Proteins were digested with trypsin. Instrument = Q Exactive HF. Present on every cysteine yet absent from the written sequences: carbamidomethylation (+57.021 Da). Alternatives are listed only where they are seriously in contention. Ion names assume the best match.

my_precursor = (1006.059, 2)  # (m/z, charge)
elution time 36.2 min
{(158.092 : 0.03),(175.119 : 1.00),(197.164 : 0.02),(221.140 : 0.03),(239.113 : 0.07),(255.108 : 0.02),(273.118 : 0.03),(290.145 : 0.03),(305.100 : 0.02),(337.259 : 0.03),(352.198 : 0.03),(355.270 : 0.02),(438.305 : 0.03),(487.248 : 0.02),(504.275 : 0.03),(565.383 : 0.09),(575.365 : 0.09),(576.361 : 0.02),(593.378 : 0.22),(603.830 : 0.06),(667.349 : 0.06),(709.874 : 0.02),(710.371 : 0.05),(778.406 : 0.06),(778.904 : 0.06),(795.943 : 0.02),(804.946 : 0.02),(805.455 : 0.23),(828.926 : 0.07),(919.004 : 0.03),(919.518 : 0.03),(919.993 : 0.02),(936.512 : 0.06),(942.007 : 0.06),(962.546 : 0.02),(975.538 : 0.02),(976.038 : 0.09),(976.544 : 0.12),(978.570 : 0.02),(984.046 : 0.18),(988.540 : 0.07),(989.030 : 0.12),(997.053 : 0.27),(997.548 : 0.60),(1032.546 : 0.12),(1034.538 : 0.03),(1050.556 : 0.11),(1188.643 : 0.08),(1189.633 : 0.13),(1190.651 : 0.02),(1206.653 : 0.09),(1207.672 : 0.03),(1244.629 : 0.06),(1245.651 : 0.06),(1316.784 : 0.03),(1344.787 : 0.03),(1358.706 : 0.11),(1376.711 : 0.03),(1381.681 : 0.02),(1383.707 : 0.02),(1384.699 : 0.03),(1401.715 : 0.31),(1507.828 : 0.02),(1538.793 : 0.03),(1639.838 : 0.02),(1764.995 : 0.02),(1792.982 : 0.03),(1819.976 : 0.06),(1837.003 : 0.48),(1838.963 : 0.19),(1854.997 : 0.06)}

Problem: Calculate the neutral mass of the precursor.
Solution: Taking the proton mass 1.00728 off the m/z and then multiplying by 2 gives 2010.103 Da.

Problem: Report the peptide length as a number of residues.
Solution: A total of 17 residues.

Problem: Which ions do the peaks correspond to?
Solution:
ion	m/z
y1-NH3	158.092
y1	175.119
int. TH	239.113
y2-NH3	273.118
y2	290.145
b3-H2O	337.259
int. LTH	352.198
b3	355.270
b4-H2O	438.305
y4-NH3	487.248
y4	504.275
a5	565.383
b5-H2O	575.365
b5	593.378
y10++	603.830
y5	667.349
y12++	709.874
y13++	778.406
y13++ iso1	778.904
b14-H2O++	795.943
b14++	804.946
b7	805.455
y14++	828.926
b16++	919.004
y8	936.512
y16++	942.007
p-H2O++	997.053
p-NH3++	997.548
y9-H2O	1032.546
y9	1050.556
y10-H2O	1188.643
y10-NH3	1189.633
y10	1206.653
a12	1316.784
b12	1344.787
y12-NH3	1401.715
b13	1507.828
y13-NH3	1538.793
y14-NH3	1639.838
b16-NH3	1819.976
b16	1837.003

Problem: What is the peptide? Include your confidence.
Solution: KLLTHPDRNGIVYTLDR
Confidence in the match: 99%
Other contenders: none

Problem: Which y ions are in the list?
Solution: y1, y2, y4, y5, y8, y9, y10, y12, y13, y14 and y16.

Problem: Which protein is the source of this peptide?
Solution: Methanol dehydrogenase (Cytochrome) large subunit apoprotein (SAMN04488557_2193, A0A1I7NHC5, Hyphomicrobium facile), residues 356 to 372 (shared; other genes: 1).

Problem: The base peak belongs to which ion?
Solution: The peak at m/z 175.119 is assigned to y1, which represents the last residue (R), charge 1+.